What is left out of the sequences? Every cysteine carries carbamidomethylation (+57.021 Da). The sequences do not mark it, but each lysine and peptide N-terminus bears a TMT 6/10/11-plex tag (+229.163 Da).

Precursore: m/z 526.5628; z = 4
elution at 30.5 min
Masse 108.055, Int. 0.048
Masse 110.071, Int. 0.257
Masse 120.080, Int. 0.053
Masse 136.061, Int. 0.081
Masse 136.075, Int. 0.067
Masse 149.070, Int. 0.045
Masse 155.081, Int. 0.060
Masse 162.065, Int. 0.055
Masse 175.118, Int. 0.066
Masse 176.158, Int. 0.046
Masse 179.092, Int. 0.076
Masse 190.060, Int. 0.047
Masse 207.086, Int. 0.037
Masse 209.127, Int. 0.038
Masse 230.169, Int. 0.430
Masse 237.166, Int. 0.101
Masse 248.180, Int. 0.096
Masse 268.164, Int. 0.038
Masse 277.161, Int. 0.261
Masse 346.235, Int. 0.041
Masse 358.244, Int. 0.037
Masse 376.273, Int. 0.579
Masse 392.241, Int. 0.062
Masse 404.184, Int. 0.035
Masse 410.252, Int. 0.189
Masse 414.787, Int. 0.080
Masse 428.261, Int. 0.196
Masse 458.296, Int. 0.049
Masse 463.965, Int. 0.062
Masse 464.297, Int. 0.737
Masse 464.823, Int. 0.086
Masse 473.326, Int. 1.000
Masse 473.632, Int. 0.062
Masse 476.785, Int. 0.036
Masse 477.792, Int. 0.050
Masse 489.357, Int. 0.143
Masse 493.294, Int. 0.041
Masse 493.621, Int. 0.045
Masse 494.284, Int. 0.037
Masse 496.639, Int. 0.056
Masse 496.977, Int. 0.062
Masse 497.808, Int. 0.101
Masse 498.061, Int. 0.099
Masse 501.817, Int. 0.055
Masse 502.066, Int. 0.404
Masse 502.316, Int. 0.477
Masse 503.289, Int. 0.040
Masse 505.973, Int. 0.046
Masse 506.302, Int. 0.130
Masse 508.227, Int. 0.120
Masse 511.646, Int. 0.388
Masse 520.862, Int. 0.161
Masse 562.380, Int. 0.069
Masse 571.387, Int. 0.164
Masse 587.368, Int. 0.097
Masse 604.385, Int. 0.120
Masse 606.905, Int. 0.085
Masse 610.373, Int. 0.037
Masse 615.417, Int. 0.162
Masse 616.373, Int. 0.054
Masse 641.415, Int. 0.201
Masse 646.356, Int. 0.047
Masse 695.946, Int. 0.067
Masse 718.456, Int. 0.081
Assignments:
y1: 376.27
y2: 473.33
y2^2: 237.17
y3: 587.37
b3^2: 358.24
b4^2: 414.79
b6^2: 520.86
b7^2: 571.39
b8^2: 606.91
b7-H2O^2: 562.38
b9-H3PO4^2: 641.42
precursor-H3PO4^4: 502.07
immonium H: 110.07
intact tag: 230.17
precursor-H3PO4^4 iso1: 502.32
Likeliest peptide: KAGIVITAS[Phospho]HNPK
Posterior probability: 80%
Competing matches: KAGIVIT[Phospho]ASHNPK, 20%
Too few site-determining ions to place the modification firmly.
Measured neutral mass: 2102.222 Da

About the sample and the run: The sample material stems from Clostridium acetobutylicum. Sample details: medium: P2 fermentation medium. The proteins were cleaved with trypsin. The fragmentation method was HCD, and the measurements were made on Q Exactive.